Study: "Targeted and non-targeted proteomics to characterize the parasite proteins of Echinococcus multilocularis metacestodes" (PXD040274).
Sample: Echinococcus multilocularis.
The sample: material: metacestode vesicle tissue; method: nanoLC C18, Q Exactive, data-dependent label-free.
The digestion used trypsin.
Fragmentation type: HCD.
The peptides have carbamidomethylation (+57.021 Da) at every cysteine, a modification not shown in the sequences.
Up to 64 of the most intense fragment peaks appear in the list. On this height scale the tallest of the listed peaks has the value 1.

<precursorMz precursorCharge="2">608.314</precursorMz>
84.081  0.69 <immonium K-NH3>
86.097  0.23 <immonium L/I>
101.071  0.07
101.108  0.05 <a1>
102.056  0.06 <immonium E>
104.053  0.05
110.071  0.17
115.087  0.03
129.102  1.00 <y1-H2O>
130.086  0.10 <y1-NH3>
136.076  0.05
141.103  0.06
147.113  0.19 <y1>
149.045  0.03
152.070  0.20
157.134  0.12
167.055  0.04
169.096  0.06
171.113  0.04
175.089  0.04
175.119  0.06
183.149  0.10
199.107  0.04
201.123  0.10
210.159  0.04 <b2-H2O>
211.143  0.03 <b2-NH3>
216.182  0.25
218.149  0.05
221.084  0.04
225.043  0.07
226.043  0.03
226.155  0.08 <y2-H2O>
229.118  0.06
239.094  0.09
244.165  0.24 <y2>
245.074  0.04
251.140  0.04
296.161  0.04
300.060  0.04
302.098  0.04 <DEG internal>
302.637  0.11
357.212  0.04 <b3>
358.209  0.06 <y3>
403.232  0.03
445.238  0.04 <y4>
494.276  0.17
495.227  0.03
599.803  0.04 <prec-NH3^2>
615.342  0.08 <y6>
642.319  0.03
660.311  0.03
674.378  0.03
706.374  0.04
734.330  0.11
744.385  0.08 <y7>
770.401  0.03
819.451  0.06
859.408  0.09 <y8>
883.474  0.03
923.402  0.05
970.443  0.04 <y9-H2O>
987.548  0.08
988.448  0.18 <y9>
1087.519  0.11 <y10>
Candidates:
1) KVEDEGLSNPK - near certain
Chemical formula: C51H86N14O20 | Calculated monoisotopic mass: 1214.6143 Da | Share of listed intensity explained: 55% | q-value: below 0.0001 | Protein match: Lsm14b protein (A0A068Y407) | Location: 399-409 | Order not shown by the fragments: G6-L7